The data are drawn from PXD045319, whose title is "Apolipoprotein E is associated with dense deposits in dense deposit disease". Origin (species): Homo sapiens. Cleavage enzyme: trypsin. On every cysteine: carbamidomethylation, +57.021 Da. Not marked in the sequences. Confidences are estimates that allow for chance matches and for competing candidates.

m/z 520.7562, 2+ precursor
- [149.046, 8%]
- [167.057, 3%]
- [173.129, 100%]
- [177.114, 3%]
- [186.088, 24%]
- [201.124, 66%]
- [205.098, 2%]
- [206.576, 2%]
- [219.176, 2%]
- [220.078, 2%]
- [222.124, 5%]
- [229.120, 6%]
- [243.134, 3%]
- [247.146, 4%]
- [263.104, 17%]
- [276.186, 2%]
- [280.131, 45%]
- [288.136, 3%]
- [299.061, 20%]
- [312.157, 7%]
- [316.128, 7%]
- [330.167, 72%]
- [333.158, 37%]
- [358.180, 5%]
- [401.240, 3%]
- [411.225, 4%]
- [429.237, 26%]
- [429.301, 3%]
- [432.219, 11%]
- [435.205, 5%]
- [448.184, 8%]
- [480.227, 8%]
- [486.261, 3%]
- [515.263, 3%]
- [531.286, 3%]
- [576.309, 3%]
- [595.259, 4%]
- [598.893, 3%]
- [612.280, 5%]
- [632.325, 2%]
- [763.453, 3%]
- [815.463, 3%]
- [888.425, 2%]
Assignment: SIEVFGQFN (0.98)
Mods: none
Mass error: +0.4 ppm
Share of listed intensity explained: 81%
Cleavages seen: 5 of 8
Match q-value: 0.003
Protein: Complement component C9 (C9, P02748)
Protein's organism: Homo sapiens
Measured neutral mass: 1039.498 Da
Peak identities:
- y2 +FN, 280.131
- y5 +FGQ, 612.280
- b2 +SI, 201.124
- b3 +E, 330.167
- b4 +V, 429.237
- b5 +F, 576.309
- y2-17, 263.104
- y4-17, 448.184
- y5-17, 595.259
- b3-18, 312.157
- b4-18, 411.225
- a2, 173.129
- a4, 401.240
- internal-GQ, 186.088
- internal-FG, 205.098
- internal-EV, 229.120
- internal-IE, 243.134
- internal-VF, 247.146
- internal-FGQ, 333.158
- internal-FGQF, 480.227